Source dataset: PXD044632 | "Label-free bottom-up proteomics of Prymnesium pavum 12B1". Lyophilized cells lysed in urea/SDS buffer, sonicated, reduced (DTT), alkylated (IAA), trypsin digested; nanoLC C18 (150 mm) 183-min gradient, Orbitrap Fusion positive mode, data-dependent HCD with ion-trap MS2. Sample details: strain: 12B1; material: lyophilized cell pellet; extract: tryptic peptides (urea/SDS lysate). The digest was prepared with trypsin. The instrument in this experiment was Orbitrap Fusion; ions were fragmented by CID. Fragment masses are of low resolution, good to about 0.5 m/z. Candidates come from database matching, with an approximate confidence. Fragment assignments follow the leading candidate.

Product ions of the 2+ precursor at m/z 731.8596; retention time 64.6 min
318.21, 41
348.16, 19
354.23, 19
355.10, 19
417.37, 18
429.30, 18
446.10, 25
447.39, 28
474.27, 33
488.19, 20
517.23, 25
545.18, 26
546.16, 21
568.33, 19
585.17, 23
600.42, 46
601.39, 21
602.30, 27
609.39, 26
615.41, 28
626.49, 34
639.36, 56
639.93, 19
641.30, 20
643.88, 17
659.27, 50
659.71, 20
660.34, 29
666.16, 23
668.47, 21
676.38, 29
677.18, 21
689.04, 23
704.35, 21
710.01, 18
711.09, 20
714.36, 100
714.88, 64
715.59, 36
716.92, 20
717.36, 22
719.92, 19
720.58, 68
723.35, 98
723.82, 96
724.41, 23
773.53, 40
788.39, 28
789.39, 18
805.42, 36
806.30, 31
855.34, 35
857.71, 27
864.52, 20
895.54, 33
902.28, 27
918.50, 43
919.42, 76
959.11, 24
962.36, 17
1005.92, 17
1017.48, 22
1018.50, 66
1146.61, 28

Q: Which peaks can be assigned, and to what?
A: y3 at 318.21, y4 at 417.37, y5 at 474.27, y7 at 676.38, y8 at 805.42, y9 at 918.50, y10 at 1017.48, b4 at 446.10, b5 at 545.18, y8-NH3 at 788.39, a5 at 517.23, parent-H2O 2+ at 723.35

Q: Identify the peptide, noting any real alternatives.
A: SVC[+57.0215]VVIEDSGVGNK, near certain

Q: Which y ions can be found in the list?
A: y3, y4, y5, y7, y8, y9 and y10.

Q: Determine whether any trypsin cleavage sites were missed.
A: None.

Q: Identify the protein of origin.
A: Uncharacterized protein (AB1Y20_003306, A0AB34JDG9), residues 231 to 244.